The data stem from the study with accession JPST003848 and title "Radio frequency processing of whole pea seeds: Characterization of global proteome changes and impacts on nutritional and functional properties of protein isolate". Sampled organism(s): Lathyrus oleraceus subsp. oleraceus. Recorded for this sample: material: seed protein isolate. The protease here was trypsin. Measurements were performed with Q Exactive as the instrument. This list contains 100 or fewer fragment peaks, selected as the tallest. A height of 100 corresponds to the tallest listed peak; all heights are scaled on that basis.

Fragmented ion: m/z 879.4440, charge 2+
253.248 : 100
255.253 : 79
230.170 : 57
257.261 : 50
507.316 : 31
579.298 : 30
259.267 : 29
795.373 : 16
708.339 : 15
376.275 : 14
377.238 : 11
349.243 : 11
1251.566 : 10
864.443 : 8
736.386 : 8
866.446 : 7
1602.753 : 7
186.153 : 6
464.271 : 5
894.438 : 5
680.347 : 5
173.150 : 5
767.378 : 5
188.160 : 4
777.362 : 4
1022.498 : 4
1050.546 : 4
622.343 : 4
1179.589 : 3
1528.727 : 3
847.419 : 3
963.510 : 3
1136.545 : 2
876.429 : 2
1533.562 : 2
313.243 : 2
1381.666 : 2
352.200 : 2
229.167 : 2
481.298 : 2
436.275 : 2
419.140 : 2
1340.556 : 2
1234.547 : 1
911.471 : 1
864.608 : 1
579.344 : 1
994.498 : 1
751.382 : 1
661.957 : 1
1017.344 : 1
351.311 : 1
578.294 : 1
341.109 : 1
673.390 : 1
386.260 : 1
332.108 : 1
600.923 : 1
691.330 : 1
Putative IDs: {"(tmt)-FSDESVQNDMK(tmt)": 0.99}
Formula: C69[13C]8H122N16[15N]2O26S; Theoretical neutral mass: 1756.8707 Da; Matched intensity: 47%; Backbone bonds with an ion: 10 of 10; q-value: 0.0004; Order not shown by the fragments: none
Labelled peaks: 230.170: cleaved tag, 332.108: SDE internal, 349.243: a1, 376.275: y1, 377.238: b1, 419.140: SDES internal, 436.275: a2, 464.271: b2, 507.316: y2, 579.298: b3, 622.343: y3, 680.347: a4, 691.330: y10++, 708.339: b4, 736.386: y4, 767.378: a5, 777.362: b5-H2O, 795.373: b5, 847.419: y5-NH3, 864.443: y5, 866.446: a6, 876.429: b6-H2O, 894.438: b6, 963.510: y6, 994.498: a7, 1022.498: b7, 1050.546: y7, 1136.545: b8, 1179.589: y8, 1234.547: b9-NH3, 1251.566: b9